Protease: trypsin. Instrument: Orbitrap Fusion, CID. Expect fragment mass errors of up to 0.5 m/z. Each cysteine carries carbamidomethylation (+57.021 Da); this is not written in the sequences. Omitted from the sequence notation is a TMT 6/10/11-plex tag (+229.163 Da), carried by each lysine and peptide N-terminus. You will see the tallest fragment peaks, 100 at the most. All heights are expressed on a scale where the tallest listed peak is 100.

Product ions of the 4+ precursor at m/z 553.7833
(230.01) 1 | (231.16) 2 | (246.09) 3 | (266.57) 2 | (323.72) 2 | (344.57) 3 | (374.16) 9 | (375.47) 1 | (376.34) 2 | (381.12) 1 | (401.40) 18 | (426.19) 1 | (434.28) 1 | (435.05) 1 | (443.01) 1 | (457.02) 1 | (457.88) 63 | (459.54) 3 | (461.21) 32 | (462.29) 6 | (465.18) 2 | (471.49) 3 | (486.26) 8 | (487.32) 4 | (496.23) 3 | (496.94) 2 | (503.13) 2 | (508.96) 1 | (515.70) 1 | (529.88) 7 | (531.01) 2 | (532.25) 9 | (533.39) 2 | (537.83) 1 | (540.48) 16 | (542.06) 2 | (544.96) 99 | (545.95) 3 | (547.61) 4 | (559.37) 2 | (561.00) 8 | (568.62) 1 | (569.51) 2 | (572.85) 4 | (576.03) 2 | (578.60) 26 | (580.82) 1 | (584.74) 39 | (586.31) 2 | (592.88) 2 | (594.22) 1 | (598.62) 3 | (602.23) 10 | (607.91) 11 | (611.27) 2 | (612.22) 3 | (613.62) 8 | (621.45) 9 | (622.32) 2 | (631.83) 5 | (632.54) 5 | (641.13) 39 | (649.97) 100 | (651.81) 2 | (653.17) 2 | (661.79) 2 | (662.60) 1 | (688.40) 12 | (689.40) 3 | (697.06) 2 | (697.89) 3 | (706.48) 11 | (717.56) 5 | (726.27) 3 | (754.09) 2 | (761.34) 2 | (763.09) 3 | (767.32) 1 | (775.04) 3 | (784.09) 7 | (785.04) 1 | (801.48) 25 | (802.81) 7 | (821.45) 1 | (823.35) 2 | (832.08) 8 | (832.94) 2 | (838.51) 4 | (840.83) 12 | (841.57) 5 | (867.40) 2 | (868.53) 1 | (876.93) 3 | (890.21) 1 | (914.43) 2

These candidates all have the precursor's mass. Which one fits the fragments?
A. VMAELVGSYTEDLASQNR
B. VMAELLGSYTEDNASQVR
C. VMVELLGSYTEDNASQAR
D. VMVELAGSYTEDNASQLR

Candidate C: VMVELLGSYTEDNASQAR.

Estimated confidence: 0.99
Marked peaks: y12(2+) = 649.97 | b6(2+) = 457.88 | y4 = 461.21 | b5 = 801.48 | b5(2+) = 401.40 | b4 = 688.40 | b13(2+) = 840.83 | y13(2+) = 706.48 | b9-H2O(2+) = 602.23 | y11(2+) = 621.45 | y5 = 532.25 | y3 = 374.16 | b7(2+) = 486.26 | y4 iso1 = 462.29 | b4 iso1 = 689.40 | y2 = 246.09 | y9(2+) = 496.23 | y5 iso1 = 533.39 | b3 = 559.37